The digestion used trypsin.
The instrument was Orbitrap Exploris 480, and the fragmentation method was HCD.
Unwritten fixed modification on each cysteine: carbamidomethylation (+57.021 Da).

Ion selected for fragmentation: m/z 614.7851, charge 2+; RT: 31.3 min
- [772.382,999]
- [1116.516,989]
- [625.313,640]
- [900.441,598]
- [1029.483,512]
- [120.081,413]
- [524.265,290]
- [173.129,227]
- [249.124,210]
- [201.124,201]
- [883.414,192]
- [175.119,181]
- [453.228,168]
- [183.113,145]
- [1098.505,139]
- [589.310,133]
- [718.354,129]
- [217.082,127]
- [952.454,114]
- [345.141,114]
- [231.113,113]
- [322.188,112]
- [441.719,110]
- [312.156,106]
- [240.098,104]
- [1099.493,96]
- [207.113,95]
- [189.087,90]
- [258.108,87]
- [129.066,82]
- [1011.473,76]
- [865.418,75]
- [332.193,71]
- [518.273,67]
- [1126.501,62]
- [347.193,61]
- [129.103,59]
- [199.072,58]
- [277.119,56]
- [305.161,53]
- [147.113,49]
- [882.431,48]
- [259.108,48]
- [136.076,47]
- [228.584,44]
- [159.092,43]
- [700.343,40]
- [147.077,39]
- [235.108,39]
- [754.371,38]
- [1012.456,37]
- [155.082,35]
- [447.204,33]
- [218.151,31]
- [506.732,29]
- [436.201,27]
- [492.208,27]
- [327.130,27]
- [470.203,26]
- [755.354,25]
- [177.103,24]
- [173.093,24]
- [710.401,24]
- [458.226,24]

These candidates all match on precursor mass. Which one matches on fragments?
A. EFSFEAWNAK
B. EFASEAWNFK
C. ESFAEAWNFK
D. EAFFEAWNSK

Choice A, EFSFEAWNAK. For the b and y ions, the match counts are 9 for A, 3 for B, 3 for C and 1 for D.

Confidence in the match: 99%
Fragment annotation:
120.081 immonium F
249.124 a2
201.124 y2-17
589.310 y5
718.354 y6
952.454 y8
865.418 y7
332.193 y3
518.273 y4
129.103 y1-18
277.119 b2
147.113 y1
259.108 b2-18
159.092 immonium W
700.343 y6-18
218.151 y2